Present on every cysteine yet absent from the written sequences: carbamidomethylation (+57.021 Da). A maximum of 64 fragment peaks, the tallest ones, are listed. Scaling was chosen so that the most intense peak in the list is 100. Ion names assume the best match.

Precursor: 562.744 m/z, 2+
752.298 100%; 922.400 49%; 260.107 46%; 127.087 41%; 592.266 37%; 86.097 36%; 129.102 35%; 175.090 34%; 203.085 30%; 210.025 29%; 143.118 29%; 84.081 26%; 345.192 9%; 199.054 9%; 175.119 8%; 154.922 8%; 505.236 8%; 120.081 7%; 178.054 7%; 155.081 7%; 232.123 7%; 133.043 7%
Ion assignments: 86.097 (L/I immonium); 133.043 (C(cam) immonium); 175.090 (a2); 175.119 (y1); 203.085 (b2); 260.107 (b3); 505.236 (y4); 592.266 (y5); 752.298 (y6); 922.400 (y8)
Proposed peptide: AMGICSSENR
Assignment confidence: 0.99
Chemical formula: C42H73N15O17S2 | Monoisotopic mass: 1123.4750 Da | Explained intensity: 62% | Precursor neutral mass: 1123.473 Da | Order not shown by the fragments: A1-M2, S7-N9

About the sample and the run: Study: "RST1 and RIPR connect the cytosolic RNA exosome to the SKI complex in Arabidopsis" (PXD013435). The sample under study is from Arabidopsis thaliana. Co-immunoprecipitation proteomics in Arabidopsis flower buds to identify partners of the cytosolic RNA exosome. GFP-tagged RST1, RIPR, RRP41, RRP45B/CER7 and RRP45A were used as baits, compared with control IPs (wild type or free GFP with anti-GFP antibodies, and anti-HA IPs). Flower buds lysed in Tris/NaCl/Triton buffer; anti-GFP (or anti-HA control) magnetic microbead IP on MACS columns; on-bead elution, trypsin digestion; nanoLC-MS/MS on EASY-nLC 1000 with Q Exactive Plus. Experimental condition: strain: Col-0; material: flower buds. Proteolysis was carried out with trypsin.